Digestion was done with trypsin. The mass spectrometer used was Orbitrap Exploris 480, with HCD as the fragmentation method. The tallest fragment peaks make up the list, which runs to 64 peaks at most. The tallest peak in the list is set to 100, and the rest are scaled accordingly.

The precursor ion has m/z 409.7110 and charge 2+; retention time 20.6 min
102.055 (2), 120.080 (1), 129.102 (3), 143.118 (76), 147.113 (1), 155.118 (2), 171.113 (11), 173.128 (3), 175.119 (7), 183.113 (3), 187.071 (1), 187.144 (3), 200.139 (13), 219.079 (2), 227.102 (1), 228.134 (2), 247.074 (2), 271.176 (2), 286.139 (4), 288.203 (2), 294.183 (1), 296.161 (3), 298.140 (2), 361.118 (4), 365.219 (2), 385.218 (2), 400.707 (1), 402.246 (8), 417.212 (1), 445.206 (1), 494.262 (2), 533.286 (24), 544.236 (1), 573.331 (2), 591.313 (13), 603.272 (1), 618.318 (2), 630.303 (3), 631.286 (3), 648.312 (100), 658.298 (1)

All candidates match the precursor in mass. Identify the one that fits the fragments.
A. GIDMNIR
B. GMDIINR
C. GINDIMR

Answer: A, GIDMNIR.

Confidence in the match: probable
Assigned peaks: a2 143.118, b2 171.113, y1 175.119, internal NI-CO 200.139, internal DM-CO 219.079, internal NI 228.134, internal DM 247.074, y2-NH3 271.176, b3 286.139, y2 288.203, internal DMN 361.118, y3-NH3 385.218, p-H2O^2 400.707, y3 402.246, y4 533.286, y5-H2O 630.303, y5-NH3 631.286, y5 648.312